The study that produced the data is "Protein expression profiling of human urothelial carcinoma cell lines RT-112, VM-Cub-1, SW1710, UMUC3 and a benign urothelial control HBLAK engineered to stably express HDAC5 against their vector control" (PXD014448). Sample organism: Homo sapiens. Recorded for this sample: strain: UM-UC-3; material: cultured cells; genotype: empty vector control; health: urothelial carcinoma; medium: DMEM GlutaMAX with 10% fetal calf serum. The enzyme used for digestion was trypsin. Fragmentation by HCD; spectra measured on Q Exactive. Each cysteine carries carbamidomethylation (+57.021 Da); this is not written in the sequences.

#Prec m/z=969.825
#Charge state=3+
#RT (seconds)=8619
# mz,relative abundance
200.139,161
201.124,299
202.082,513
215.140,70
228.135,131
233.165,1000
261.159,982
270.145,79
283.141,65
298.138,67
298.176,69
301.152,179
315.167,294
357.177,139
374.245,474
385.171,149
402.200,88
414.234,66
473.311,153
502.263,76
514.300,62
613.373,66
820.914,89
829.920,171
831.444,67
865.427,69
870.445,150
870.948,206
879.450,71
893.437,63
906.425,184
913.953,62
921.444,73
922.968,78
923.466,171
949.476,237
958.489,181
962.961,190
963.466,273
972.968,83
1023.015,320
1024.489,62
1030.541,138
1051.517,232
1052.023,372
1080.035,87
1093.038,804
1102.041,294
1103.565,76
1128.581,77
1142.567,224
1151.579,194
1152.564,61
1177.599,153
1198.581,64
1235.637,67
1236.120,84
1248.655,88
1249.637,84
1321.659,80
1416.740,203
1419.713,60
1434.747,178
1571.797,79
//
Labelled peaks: 200.139 = internal-NL-CO, 201.124 = internal-TV, 202.082 = internal-SN, 228.135 = internal-NL, 233.165 = a2, 261.159 = b2, 283.141 = internal-VSN-H2O, 301.152 = internal-VSN, 315.167 = internal-SNL, 374.245 = b3, 402.200 = y4-H2O, 414.234 = internal-VSNL, 473.311 = b4, 613.373 = b6-H2O, 820.914 = b15-H2O^2, 829.920 = b15^2, 870.445 = b16-H2O^2, 870.948 = b16-H2O^2 M+1, 879.450 = b16^2, 913.953 = b17-H2O^2, 922.968 = b17^2, 923.466 = b17^2 M+1, 949.476 = b18-H2O^2, 958.489 = b18^2, 1023.015 = b19^2, 1030.541 = b9, 1051.517 = b20^2, 1052.023 = b20^2 M+1, 1093.038 = b21-H2O^2, 1102.041 = b21^2, 1142.567 = b22-H2O^2, 1151.579 = b22^2, 1177.599 = b10, 1235.637 = b24-H2O^2, 1248.655 = b11, 1249.637 = y13, 1416.740 = b13-H2O, 1434.747 = b13, 1571.797 = b14
Call: FIIVSAFDHFASVHSVSAEGTVVSNLSS (99%)
PTMs: none; Calculated mass: 2906.4450 Da; Explained intensity: 80%; Cleavages seen: 16 of 27; Species: Homo sapiens